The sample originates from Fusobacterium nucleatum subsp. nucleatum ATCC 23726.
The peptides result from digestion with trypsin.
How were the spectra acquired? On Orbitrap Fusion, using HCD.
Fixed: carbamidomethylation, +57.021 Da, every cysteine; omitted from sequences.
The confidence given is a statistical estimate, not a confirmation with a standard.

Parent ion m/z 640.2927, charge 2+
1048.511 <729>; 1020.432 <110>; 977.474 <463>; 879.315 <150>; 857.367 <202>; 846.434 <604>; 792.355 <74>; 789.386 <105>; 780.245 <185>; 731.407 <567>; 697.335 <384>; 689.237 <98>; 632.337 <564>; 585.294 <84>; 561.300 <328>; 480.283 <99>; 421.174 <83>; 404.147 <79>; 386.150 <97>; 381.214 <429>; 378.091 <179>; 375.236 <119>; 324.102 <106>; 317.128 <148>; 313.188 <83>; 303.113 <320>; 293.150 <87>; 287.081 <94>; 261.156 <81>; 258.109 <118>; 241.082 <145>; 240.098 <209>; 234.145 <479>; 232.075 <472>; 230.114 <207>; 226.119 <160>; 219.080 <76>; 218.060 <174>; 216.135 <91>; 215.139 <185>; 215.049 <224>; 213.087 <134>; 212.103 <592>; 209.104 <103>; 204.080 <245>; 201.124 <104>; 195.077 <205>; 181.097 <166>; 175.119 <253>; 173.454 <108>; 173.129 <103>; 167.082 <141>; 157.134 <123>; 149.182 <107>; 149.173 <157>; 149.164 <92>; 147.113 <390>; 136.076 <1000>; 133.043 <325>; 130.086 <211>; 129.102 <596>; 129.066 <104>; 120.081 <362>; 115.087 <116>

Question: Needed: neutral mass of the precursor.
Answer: 1278.571 Da. Working: subtract the proton mass 1.00728 from the m/z, then multiply by 2.

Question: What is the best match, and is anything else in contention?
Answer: ACAMDVAGETVR
Est. probability: 99%
Next best: n/a

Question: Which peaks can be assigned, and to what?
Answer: 1048.511 (y10), 846.434 (y8), 731.407 (y7), 632.337 (y6), 232.075 (b2), 977.474 (y9), 561.300 (y5), 133.043 (Imm-C(cam)), 303.113 (b3), 175.119 (y1), 204.080 (a2), 240.098 (int(AGE-H2O)), 375.236 (y3), 258.109 (int(AGE))

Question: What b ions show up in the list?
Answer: b2 and b3.